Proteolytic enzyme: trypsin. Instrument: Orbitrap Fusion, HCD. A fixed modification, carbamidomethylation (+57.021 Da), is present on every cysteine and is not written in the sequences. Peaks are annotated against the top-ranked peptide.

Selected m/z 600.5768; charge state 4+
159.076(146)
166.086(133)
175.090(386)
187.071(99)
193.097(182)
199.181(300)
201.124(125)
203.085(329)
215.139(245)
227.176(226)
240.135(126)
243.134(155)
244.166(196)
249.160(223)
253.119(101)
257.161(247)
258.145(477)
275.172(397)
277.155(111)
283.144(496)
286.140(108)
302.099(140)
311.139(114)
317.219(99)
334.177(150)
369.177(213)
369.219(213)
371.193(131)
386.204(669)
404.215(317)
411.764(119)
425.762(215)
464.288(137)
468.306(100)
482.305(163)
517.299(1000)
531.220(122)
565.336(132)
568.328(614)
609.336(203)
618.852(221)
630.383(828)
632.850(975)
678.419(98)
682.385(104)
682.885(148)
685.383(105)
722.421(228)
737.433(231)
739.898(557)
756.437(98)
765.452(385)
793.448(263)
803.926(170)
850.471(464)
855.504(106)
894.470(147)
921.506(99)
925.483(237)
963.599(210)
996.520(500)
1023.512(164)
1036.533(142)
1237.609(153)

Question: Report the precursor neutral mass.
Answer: In daltons, 2398.278, from (m/z − 1.00728) × 4.

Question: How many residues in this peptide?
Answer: The peptide has 22 residues.

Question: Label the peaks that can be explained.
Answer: {"275.172": "y2 +QK", "404.215": "y3 +E", "517.299": "y4 +I", "630.383": "y5 +I", "793.448": "y6 +Y", "850.471": "y7 +G", "921.506": "y8 +A", "1036.533": "y9 +D", "737.433": "b7", "369.219": "b7^2", "425.762": "b8^2 +L", "963.599": "b9 +I", "482.305": "b9^2", "568.328": "b11^2 +GD", "632.850": "b12^2 +E", "682.385": "b13^2 +V", "739.898": "b14^2 +D", "803.926": "b16^2 +AG", "257.161": "y2-H2O", "258.145": "y2-NH3", "386.204": "y3-H2O", "159.076": "int(DA-CO)", "187.071": "int(DA)", "199.181": "int(LI-CO)", "201.124": "int(VT)", "215.139": "int(IE-CO)", "227.176": "int(LI)", "243.134": "int(IE)", "249.160": "int(YI-CO)", "277.155": "int(YI)", "286.140": "int(IGD)", "302.099": "int(GDE)", "334.177": "int(GYI)", "371.193": "int(IEQ)", "682.885": "b13^2 13C"}

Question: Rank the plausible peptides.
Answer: KIGVTTHLIGDEVDAGYIIEQK
Certainty: 0.99
Likely interfering peptide: AMACSLTFGLK [z=2] - b2 203.085, y3 317.219, y4 464.288, y5 565.336, y6 678.419, y7 765.452, y8 925.483, y9 996.520